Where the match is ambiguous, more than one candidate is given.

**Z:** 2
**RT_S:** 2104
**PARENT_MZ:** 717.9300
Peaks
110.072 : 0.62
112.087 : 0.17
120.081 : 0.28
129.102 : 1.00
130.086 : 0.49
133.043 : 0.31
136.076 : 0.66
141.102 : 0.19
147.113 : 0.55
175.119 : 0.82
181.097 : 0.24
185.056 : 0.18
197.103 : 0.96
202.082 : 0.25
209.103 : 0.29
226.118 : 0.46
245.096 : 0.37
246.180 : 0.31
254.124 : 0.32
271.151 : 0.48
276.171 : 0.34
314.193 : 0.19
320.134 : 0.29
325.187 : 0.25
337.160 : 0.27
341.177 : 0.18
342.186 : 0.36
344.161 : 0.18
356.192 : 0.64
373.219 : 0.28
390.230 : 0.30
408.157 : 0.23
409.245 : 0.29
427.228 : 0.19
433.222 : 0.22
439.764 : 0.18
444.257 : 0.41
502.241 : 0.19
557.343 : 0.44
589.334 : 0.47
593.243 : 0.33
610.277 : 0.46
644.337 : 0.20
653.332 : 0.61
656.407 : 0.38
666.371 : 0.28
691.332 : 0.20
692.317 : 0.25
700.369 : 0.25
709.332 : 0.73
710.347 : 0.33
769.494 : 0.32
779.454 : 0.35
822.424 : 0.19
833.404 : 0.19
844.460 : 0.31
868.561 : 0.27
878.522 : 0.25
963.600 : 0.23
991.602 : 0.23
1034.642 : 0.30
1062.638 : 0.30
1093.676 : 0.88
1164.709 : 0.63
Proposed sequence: (cam)-GRAPQVLVLAPTR
Assignment confidence: 75%
Not ruled out: something unlisted (confidence 25%)
Explained peaks:
112.087 Imm-R-NH3
175.119 y1
254.124 b2-NH3
271.151 b2
276.171 y2
314.193 a3
325.187 internal-PQV
342.186 b3
356.192 y3-NH3
373.219 y3
390.230 b7++
427.228 y4-NH3
439.764 b8++
444.257 y4
557.343 y5
656.407 y6
666.371 b6
769.494 y7
779.454 b7
868.561 y8
878.522 b8
991.602 b9
1034.642 a10
1062.638 b10
1093.676 y10
1164.709 y11

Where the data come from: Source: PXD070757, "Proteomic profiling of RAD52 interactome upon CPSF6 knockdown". The sample was prepared from Homo sapiens. Sample conditions: strain: HEK293T; material: cells; treatment: RAD52-FLAG bait; extract: anti-FLAG immunoprecipitation. Digestion was done with trypsin. Instrument = Q Exactive; fragmentation = HCD.